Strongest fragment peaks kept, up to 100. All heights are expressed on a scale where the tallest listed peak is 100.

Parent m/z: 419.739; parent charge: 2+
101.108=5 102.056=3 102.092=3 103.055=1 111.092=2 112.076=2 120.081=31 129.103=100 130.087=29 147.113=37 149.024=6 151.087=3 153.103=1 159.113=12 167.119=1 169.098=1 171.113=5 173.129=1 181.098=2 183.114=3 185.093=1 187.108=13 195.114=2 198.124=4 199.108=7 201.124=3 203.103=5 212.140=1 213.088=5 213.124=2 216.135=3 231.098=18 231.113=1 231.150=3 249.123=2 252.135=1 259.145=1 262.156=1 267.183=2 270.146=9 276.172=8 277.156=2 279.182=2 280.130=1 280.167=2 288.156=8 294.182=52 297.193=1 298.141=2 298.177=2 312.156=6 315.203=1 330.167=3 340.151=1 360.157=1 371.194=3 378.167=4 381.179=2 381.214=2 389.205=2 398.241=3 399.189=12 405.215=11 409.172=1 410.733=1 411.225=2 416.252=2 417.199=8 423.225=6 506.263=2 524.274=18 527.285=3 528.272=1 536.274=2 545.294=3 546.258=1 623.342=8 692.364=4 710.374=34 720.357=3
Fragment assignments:
147.113 y1 +K
294.182 y2 +F
423.225 y3 +E
524.274 y4 +T
623.342 y5 +V
710.374 y6 +S
216.135 b2 +KS
315.203 b3 +V
416.252 b4 +T
545.294 b5 +E
692.364 b6 +F
129.103 y1-H2O
130.087 y1-NH3
276.172 y2-H2O
277.156 y2-NH3
405.215 y3-H2O
506.263 y4-H2O
198.124 b2-H2O
199.108 b2-NH3
297.193 b3-H2O
298.177 b3-NH3
398.241 b4-H2O
527.285 b5-H2O
528.272 b5-NH3
101.108 a1
410.733 precursor-H2O++
411.225 precursor-NH3++
159.113 int SV-CO
169.098 int SV-H2O
173.129 int VT-CO
183.114 int VT-H2O
187.108 int SV
201.124 int VT
203.103 int TE-CO
213.088 int TE-H2O
231.098 int TE
270.146 int SVT-H2O
288.156 int SVT
312.156 int VTE-H2O
330.167 int VTE
360.157 int TEF-H2O
378.167 int TEF
417.199 int SVTE
102.056 imm E
120.081 imm F
Possible identities:
- KSVTEFK	0.99
Chemical formula: C38H63N9O12; Monoisotopic mass: 837.4596 Da; Intensity explained: 86%; Bond coverage: 6 of 6; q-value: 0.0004; Order not shown by the fragments: none

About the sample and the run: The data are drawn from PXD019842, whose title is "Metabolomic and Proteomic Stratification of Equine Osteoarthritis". Sample origin: Equus caballus. Recorded for this sample: material: synovial fluid; extract: native (no depletion). Proteins were subjected to digestion with trypsin. Spectrometer: Q Exactive.